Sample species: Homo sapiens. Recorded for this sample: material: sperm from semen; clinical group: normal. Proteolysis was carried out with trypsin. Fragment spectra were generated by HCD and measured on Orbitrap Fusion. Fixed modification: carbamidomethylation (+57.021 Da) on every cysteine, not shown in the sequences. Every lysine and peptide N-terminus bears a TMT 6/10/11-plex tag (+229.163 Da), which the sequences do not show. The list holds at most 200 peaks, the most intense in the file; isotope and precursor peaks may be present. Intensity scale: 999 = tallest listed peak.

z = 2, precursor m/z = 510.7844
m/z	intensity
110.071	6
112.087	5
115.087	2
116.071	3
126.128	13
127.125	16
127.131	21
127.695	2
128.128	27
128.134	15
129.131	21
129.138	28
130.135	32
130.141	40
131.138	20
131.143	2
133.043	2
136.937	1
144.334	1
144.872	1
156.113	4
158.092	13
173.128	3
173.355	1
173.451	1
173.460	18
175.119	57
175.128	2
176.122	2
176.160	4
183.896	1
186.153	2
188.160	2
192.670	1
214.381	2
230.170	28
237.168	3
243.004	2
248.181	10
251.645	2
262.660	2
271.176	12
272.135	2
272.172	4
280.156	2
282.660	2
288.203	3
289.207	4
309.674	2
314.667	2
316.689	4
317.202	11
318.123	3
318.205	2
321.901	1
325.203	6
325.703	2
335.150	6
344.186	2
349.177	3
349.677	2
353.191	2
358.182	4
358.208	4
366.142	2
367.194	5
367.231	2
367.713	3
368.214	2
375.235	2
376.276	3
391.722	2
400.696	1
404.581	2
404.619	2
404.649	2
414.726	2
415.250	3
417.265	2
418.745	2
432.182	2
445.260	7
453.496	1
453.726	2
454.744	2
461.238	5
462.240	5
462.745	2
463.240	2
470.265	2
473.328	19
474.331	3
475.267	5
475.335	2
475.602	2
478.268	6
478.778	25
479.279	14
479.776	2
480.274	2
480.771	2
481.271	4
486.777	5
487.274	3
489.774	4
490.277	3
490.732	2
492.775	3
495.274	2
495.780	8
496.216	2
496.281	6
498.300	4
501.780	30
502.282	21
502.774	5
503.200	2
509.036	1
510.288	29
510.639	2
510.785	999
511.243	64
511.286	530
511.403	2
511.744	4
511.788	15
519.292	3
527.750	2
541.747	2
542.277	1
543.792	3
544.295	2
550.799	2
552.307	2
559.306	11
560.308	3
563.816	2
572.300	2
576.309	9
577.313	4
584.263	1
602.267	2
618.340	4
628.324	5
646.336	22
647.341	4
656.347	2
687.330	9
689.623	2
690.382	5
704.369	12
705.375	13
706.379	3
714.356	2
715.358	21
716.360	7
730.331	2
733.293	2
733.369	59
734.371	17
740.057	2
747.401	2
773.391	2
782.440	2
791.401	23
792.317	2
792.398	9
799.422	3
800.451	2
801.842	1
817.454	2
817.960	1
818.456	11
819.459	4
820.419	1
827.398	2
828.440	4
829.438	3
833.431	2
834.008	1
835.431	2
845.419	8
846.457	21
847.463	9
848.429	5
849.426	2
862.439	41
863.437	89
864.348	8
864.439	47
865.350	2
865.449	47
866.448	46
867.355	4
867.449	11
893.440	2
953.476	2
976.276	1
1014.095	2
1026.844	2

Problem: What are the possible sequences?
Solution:
1. SQGGSSLR [99%]

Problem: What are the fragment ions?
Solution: [(175.12, "y1 +R"), (288.20, "y2 +L"), (375.24, "y3 +S"), (519.29, "y5 +GS"), (576.31, "y6 +G"), (704.37, "y7 +Q"), (317.20, "b1 +S"), (445.26, "b2 +Q"), (559.31, "b4 +GG"), (646.34, "b5 +S"), (733.37, "b6 +S"), (846.46, "b7 +L"), (158.09, "y1-NH3"), (271.18, "y2-NH3"), (358.21, "y3-NH3"), (542.28, "b4-NH3"), (628.32, "b5-H2O"), (715.36, "b6-H2O"), (828.44, "b7-H2O"), (289.21, "a1"), (417.27, "a2"), (618.34, "a5"), (705.38, "a6"), (818.46, "a7"), (501.78, "p-H2O++"), (510.79, "p++"), (112.09, "imm(R-NH3)"), (230.17, "cleaved tag"), (126.13, "reporter"), (127.13, "reporter"), (127.13, "reporter"), (128.13, "reporter"), (128.13, "reporter"), (129.13, "reporter"), (129.14, "reporter"), (130.14, "reporter"), (130.14, "reporter"), (131.14, "reporter"), (131.14, "reporter"), (176.12, "y1 13C"), (318.21, "b1 13C"), (502.28, "p-H2O++ 13C"), (511.29, "p++ 13C"), (511.79, "p++ 13C2"), (560.31, "b4 13C"), (577.31, "y6 13C"), (647.34, "b5 13C"), (706.38, "a6 13C"), (716.36, "b6-H2O 13C"), (734.37, "b6 13C"), (819.46, "a7 13C"), (829.44, "b7-H2O 13C"), (847.46, "b7 13C")]